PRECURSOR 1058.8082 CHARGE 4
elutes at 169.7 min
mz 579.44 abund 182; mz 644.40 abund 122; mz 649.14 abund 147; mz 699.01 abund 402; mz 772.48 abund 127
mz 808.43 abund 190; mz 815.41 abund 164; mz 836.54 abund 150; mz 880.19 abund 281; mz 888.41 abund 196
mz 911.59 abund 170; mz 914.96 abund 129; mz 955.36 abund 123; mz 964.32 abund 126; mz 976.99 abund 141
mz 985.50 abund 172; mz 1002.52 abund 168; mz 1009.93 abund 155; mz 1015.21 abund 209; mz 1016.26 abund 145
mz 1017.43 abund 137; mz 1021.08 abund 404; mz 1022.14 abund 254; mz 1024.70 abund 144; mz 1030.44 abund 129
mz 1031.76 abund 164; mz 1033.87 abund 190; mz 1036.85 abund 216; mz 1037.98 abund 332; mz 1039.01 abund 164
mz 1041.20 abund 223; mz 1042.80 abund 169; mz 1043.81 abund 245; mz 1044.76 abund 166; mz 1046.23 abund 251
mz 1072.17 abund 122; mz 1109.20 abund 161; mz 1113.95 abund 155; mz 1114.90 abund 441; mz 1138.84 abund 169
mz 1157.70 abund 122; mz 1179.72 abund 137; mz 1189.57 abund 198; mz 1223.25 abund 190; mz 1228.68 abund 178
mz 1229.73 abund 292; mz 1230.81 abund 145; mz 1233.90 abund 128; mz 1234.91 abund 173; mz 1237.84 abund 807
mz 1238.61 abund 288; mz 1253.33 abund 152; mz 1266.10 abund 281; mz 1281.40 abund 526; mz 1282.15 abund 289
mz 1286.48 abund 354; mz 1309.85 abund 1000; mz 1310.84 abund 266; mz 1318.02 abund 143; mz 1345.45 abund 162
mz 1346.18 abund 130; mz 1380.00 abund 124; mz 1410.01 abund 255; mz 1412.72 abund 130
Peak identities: 1002.52 is y7, 1237.84 is y20++, 1281.40 is y21++ +S, 1309.85 is y22++ +G, 1345.45 is y23++ +A, 1410.01 is y24++ +E, 644.40 is b3 +(tmt)-WDI, 911.59 is b6 +PGI, 1157.70 is b8 +FV, 1228.68 is b9 +A, 964.32 is b17++, 1266.10 is b22++, 1380.00 is b24++ +QV
ID: (tmt)-WDIPGIFVASVEAGSPAEFSQLQVDDEIIAINNTK(tmt) - highly likely, 90%
Mass error: -1.4 ppm; From protein: LIM domain only protein 7 (LMO7, Q8WWI1); Taxon: Homo sapiens; Neutral mass: 4231.204 Da

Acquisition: Sampled organism(s): Homo sapiens. The digest was prepared with trypsin. The instrument in this experiment was Orbitrap Fusion Lumos; ions were fragmented by CID. Expect fragment mass errors of up to 0.5 m/z.